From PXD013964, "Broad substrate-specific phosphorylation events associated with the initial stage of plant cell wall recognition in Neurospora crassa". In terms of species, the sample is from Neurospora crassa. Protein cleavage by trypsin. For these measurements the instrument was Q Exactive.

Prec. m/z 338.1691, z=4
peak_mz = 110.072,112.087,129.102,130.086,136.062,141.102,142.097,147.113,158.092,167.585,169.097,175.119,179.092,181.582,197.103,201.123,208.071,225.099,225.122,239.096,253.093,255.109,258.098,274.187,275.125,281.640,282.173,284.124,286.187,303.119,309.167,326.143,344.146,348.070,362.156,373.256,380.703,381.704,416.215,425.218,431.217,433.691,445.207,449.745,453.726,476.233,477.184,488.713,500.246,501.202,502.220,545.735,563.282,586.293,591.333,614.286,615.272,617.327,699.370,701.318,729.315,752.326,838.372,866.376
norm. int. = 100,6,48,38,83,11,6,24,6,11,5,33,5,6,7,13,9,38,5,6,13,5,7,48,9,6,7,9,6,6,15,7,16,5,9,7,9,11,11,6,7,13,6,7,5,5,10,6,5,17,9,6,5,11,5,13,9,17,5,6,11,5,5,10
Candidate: SHHDIDRDNIK - 99%
Mods: none
Molecular formula: C55H88N20O20
Precursor error: -0.8 ppm
Matched intensity: 42%
Bonds covered: 7 of 10
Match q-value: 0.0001
Neutral mass: 1348.647 Da
Stretches of unproven order: S1-H2, D6-D8
Assigned peaks:
147.11	y1
380.70	y6++
563.28	y9++
225.10	b2
362.16	b3
181.58	b3++
477.18	b4
239.10	b4++
488.71	b8++
326.14	b8+++
545.74	b9++
129.10	y1-H2O
130.09	y1-NH3
344.15	b3-H2O
197.10	a2
500.25	internal-DIDR
501.20	internal-DRDN
110.07	immonium H
112.09	immonium R-NH3